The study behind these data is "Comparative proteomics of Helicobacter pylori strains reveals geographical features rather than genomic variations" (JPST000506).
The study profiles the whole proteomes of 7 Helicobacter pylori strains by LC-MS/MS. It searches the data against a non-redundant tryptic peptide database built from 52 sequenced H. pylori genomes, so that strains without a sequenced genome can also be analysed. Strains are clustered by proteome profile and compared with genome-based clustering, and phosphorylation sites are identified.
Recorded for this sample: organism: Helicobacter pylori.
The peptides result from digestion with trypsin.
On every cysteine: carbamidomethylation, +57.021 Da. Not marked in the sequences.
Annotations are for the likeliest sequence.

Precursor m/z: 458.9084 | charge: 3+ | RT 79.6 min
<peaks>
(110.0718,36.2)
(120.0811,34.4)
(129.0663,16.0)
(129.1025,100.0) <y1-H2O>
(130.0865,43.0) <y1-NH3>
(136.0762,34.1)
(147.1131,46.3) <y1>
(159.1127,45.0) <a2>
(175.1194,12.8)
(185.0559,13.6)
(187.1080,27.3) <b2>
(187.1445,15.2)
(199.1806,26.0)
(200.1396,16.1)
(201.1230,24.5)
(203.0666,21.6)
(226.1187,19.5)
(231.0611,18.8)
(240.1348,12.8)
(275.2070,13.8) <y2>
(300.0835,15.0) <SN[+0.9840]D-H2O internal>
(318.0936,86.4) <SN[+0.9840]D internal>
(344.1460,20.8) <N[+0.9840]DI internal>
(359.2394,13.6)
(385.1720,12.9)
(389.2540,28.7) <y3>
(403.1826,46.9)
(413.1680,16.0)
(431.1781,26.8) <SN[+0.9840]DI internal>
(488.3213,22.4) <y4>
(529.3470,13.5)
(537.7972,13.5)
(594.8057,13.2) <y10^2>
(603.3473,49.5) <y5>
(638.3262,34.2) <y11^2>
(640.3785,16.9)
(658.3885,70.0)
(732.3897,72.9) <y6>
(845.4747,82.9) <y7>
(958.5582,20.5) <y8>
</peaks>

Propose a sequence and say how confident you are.
VSN[+0.9840]DILEDVNKK
Assignment confidence: probable

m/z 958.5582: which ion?
m/z 958.5582 = y8; the last 8 residues (ILEDVNKK), charge 1+.

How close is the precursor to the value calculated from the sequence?
The m/z calculates to 458.9086, so the error is -0.3 ppm.